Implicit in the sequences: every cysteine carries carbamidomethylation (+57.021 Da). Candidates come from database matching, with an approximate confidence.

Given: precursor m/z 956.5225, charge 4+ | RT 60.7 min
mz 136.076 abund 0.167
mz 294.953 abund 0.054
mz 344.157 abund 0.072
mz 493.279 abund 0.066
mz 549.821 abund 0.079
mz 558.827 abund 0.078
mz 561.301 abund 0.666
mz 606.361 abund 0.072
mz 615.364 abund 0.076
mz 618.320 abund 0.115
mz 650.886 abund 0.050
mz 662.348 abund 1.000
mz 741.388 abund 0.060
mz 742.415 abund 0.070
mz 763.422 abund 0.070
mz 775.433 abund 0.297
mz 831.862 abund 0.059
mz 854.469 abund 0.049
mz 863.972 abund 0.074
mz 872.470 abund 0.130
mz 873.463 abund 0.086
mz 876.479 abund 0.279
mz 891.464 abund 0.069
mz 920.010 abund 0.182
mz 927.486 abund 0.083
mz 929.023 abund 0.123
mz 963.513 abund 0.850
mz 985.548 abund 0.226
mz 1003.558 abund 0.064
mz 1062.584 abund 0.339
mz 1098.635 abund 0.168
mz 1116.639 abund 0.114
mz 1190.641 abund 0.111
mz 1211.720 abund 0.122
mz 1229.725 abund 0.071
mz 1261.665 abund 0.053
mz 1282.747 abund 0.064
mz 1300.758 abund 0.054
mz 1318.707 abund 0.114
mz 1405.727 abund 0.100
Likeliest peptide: EPVDRPPVLLIANSQNILATYLSGAQVSTITPTSTR, probability 0.90
Modified residues: none | Chemical formula: C168H280N46O55 | Share of listed intensity explained: 91% | Backbone bonds with an ion: 17 of 35 | Source protein: Prolow-density lipoprotein receptor-related protein 1 (LRP1, Q07954) | Protein positions: 193-228 | Neutral mass: 3822.061 Da | Stretches of unproven order: E1-L9, N13-N16, A19-L22, P32-R36
Peaks accounted for: y5 = 561.301; y6 +T = 662.348; y7 +I = 775.433; y8 +T = 876.479; y9 +S = 963.513; y10 +V = 1062.584; y11 +Q = 1190.641; y12 +A = 1261.665; y13 +G = 1318.707; y14 +S = 1405.727; y18++ = 927.486; b9 = 1003.558; b10 +L = 1116.639; b10++ = 558.827; b11 +I = 1229.725; b11++ = 615.364; b12 +A = 1300.758; b12++ = 650.886; b16++ = 872.470; b17++ +I = 929.023; b18++ +L = 985.548; b9-H2O++ = 493.279; b10-H2O = 1098.635; b10-H2O++ = 549.821; b11-H2O = 1211.720; b11-H2O++ = 606.361; b12-H2O = 1282.747; b14-H2O++ = 742.415; b16-NH3++ = 863.972; b17-H2O++ = 920.010; int(SGAQ) = 344.157; imm(Y) = 136.076

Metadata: Organism(s): Homo sapiens. Fragmentation technique: HCD.